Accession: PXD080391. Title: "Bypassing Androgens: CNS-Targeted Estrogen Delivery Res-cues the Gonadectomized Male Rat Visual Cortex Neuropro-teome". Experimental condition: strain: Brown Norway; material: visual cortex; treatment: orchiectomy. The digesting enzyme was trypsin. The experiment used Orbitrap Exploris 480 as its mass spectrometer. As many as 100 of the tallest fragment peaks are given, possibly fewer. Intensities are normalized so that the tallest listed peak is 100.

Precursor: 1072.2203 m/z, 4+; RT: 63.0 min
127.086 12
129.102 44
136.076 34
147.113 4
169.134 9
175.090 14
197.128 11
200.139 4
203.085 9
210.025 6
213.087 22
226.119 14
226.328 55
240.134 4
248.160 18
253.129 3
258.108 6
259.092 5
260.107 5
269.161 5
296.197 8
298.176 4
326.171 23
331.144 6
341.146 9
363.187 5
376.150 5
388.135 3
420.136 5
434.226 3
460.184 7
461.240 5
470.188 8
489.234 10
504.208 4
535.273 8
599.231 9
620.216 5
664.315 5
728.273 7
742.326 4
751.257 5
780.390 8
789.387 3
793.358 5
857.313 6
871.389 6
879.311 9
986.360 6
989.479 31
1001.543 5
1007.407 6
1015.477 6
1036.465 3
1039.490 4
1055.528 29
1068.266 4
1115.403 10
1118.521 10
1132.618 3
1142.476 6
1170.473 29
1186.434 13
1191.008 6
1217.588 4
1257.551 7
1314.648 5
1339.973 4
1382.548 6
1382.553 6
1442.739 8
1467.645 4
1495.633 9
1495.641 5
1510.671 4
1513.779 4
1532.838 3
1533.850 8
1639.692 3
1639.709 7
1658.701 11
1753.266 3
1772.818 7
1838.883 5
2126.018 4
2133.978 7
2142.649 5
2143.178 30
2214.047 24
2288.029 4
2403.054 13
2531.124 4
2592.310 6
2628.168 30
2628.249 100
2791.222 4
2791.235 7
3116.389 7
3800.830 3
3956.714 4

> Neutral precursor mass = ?
The expression (m/z − 1.00728) × 4 evaluates to 4284.852 Da.

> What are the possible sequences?
AMQEC[+57.0215]MQKYPDLYPQDEEEEEEAKPVEPVEETADTK
Certainty: high, 99%

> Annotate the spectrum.
ion	m/z
y1-H2O	129.102
imm Y	136.076
y1	147.113
a2	175.090
b2	203.085
y2	248.160
internal-PDL	326.171
b3	331.144
internal-PQD	341.146
y3	363.187
internal-YPD	376.150
internal-EEE	388.135
internal-C[+57.0215]MQ	420.136
y4	434.226
b4	460.184
internal-PQDE	470.188
internal-YPDL	489.234
b8++	504.208
y5	535.273
internal-PQDEE	599.231
b5	620.216
y6	664.315
internal-PQDEEE	728.273
b6	751.257
y7	793.358
b7	879.311
y9	989.479
b8	1007.407
y18++	1015.477
y10	1118.521
a9	1142.476
b9	1170.473
y11	1217.588
y22-NH3++	1257.551
y12	1314.648
b11	1382.553
y13	1442.739
a12	1467.645
b12	1495.641
y14	1513.779
b13	1658.701
y20	2288.029
y21	2403.054
y22	2531.124
y23	2628.168
y24	2791.235
y27	3116.389

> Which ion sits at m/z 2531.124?
m/z 2531.124 is due to y22, that is, the last 22 residues (QDEEEEEEAKPVEPVEETADTK), charge 1+.

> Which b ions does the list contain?
b2, b3, b4, b5, b6, b7, b8, b9, b11, b12 and b13.

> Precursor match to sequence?
m/z (calc) = 1072.2210; error = -0.6 ppm.